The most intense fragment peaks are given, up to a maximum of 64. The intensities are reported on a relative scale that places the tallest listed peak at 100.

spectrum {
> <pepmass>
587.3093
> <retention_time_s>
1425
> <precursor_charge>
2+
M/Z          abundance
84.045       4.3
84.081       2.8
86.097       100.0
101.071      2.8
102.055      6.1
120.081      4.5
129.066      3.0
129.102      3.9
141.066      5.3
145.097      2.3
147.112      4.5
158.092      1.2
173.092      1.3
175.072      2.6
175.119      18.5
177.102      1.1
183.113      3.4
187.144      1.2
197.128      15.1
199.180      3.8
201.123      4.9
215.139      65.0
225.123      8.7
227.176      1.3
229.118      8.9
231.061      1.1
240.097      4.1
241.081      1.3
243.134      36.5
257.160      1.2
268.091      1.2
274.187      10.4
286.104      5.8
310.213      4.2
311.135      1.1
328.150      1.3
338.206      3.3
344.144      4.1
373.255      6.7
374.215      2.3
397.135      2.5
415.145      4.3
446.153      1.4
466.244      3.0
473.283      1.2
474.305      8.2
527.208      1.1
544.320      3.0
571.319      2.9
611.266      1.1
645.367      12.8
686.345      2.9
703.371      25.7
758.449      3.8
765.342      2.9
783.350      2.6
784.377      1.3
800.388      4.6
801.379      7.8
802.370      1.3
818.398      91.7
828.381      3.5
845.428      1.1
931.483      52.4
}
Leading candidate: ELIDDNTVVR
Confidence in the match: 99%
Not ruled out: -
PTMs: none; Formula: C49H84N14O19; Explained intensity: 82%; Backbone bonds with an ion: 7 of 9; Protein: Epithelial splicing regulatory protein 1 (ESRP1, Q6NXG1); Location: 219-228; Precursor neutral mass: 1172.604 Da; Residues the ladder does not order: E1-L2, D5-N6
Peaks accounted for: 175.119 y1; 274.187 y2; 373.255 y3; 474.305 y4; 703.371 y6; 818.398 y7; 931.483 y8; 466.244 y8(2+); 243.134 b2; 158.092 y1-NH3; 257.160 y2-NH3; 571.319 y5-NH3; 686.345 y6-NH3; 800.388 y7-H2O; 801.379 y7-NH3; 225.123 b2-H2O; 338.206 b3-H2O; 783.350 b7-H2O; 102.055 a1; 215.139 a2; 183.113 int TV-H2O; 199.180 int LI-CO; 201.123 int TV; 227.176 int LI; 229.118 int ID; 231.061 int DD; 344.144 int IDD; 446.153 int DDNT; 84.045 imm. E-H2O; 86.097 imm. L/I

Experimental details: Sampled organism(s): Homo sapiens. Conditions of this sample: run type: fraction series; strain: Hep3B; material: cells; health: hepatocellular carcinoma; method: Q Exactive, data-dependent LC-MS/MS; fraction: fraction 17. The technique used to fragment the peptides was HCD.